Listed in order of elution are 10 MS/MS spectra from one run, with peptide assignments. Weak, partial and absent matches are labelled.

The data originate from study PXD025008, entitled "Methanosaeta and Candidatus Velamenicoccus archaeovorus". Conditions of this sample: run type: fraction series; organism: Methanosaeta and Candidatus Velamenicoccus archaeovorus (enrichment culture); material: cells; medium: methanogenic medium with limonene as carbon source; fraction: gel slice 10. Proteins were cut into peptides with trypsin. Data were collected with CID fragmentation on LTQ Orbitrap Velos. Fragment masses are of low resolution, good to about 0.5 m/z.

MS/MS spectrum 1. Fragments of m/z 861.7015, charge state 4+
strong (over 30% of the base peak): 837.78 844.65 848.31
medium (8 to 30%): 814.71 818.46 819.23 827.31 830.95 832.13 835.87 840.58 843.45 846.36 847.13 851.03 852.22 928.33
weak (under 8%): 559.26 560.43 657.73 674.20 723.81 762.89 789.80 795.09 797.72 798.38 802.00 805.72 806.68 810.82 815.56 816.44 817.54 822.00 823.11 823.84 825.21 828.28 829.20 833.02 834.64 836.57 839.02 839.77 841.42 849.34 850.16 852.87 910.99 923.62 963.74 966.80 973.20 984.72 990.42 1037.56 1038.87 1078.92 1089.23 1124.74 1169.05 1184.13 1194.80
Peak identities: none made
Likeliest peptide: unassigned
Measured neutral mass: 3442.777 Da

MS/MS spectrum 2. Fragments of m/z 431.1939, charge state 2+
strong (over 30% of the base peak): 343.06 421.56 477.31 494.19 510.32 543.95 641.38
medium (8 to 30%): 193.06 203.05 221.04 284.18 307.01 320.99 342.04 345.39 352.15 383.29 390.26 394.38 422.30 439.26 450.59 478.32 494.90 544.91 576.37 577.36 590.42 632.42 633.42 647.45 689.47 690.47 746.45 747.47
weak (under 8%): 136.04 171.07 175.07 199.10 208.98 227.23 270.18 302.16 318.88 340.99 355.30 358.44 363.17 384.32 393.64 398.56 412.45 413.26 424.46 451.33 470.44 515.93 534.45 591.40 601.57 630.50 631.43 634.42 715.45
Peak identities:
mz,ion
439.26,y_3 +YEK
510.32,y_4 +A
641.38,y_5 +M
221.04,b_2 +GY
352.15,b_3 +M
715.45,b_6 +AYE
203.05,b_2-H2O
193.06,a_2
136.04,Imm-Y
Likeliest peptide: GYMAYEK
Reliability: 0.30
Alternatives: -
Measured neutral mass: 860.373 Da

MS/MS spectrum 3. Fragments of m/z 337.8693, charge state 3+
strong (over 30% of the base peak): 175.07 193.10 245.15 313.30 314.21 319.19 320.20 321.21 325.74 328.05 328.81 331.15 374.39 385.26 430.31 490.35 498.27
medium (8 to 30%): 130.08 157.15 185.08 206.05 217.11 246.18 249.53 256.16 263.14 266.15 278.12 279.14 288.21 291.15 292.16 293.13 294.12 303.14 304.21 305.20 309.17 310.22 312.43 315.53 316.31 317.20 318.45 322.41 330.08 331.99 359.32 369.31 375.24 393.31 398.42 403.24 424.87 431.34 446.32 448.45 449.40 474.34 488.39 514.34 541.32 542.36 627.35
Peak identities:
mz,ion
175.07,y_1 +R
288.21,y_2 +L
385.26,y_3 +P
193.10,y_3++
514.34,y_4 +E
256.16,b_2 +RV
369.31,b_3 +L
498.27,b_4 +E
627.35,b_5 +E
314.21,b_5++
157.15,y_1-H2O
Likeliest peptide: RVLEEPLR
Reliability: 0.85
Alternatives: -
Backbone bonds with an ion: 6 of 7
Measured neutral mass: 1010.586 Da

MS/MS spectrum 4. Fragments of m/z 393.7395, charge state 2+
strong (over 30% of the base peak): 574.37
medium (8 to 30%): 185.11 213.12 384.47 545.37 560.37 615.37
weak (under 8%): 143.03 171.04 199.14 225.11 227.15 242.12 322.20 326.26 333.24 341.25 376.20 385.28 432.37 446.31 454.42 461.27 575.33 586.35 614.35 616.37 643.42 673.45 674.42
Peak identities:
mz,ion
461.27,y_5
574.37,y_6 +I
673.45,y_7 +V
213.12,b_2 +LV
185.11,a_2
384.47,parent-H2O++
575.33,y_6 isotope
674.42,y_7 isotope
Likeliest peptide: LVIDAAGK
Reliability: 0.60
Alternatives: -
Measured neutral mass: 785.464 Da

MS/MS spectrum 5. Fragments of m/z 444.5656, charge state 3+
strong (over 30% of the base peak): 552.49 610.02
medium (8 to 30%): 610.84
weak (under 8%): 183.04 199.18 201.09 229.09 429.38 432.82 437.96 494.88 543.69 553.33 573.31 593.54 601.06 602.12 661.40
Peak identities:
mz,ion
494.88,y_8++
552.49,y_9++ +D
610.02,y_10++ +D
229.09,b_2 +ID
593.54,b_10++
201.09,a_2
Likeliest peptide: IDDNTRIEIDK
Reliability: 0.99
Alternatives: -
Backbone bonds with an ion: 4 of 10
Measured neutral mass: 1330.675 Da

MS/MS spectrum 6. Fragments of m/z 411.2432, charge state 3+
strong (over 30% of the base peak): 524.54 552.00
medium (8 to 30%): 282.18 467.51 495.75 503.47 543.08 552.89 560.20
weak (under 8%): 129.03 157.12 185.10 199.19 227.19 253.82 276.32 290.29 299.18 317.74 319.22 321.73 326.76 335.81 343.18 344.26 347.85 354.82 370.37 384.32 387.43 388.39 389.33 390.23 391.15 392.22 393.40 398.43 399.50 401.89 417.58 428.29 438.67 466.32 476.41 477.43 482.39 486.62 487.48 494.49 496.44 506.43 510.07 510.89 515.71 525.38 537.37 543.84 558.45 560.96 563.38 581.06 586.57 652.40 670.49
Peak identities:
mz,ion
558.45,y_5
467.51,y_8++ +VYL
524.54,y_9++ +N
581.06,y_10++ +L
185.10,b_2 +AL
282.18,b_3-NH3
157.12,a_2
Likeliest peptide: ALNVYLGTRPK
Reliability: 0.90
Alternatives: -
Backbone bonds with an ion: 4 of 10
Measured neutral mass: 1230.708 Da

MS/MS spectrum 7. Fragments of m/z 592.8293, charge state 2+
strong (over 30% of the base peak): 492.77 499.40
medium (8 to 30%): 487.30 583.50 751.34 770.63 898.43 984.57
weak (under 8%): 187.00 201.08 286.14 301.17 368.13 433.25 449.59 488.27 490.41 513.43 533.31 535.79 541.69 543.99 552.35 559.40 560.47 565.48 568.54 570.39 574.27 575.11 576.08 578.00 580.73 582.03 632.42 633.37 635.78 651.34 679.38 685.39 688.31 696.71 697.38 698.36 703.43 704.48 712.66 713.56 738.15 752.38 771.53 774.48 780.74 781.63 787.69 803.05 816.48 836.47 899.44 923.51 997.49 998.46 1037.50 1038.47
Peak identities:
mz,ion
703.43,y_6
984.57,y_9 +PIA
492.77,y_9++
201.08,b_2 +TV
923.51,b_9
685.39,y_6-H2O
583.50,parent-H2O++
704.48,y_6 isotope
Likeliest peptide: TVPIAQELADK
Reliability: 0.65
Alternatives: -
Measured neutral mass: 1183.644 Da

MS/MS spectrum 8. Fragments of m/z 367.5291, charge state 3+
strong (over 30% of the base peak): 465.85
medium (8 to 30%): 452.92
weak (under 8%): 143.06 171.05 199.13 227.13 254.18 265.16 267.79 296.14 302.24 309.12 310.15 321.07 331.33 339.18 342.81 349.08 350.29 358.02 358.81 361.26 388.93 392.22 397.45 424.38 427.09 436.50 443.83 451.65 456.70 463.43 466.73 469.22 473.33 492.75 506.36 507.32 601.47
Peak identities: none made
Likeliest peptide: no confident match
Measured neutral mass: 1099.565 Da

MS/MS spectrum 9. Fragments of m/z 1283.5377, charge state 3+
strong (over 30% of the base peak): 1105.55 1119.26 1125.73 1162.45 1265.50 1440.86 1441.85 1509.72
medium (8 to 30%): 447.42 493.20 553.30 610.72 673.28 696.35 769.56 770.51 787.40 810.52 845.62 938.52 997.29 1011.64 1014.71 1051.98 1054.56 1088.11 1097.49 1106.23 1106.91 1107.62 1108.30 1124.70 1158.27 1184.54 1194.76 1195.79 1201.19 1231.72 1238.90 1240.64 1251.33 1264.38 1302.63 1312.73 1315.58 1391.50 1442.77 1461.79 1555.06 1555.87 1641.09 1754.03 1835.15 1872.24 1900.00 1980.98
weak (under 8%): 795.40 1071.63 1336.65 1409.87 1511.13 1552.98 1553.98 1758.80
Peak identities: none made
Likeliest peptide: unassigned
Measured neutral mass: 3847.591 Da

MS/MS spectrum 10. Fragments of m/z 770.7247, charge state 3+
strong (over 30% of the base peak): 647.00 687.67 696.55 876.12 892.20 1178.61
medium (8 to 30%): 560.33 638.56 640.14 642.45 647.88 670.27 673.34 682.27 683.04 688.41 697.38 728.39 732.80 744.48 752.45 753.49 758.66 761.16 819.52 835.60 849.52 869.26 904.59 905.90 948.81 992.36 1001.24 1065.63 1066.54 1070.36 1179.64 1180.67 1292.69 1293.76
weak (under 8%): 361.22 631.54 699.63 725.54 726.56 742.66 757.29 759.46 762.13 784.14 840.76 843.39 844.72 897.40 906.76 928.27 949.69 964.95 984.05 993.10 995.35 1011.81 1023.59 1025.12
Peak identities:
mz,ion
560.33,y_5
673.34,y_6 +L
744.48,y_7 +A
849.52,y_17++
905.90,y_18++ +L
728.39,b_7
784.14,b_16++
819.52,b_17++ +A
876.12,b_18++ +L
904.59,b_19++ +G
1011.81,b_21++ +DV
Likeliest peptide: VDDAVLDPDNGVVSGLALGDVNR
Reliability: 0.90
Alternatives: -
Backbone bonds with an ion: 8 of 22
Measured neutral mass: 2309.152 Da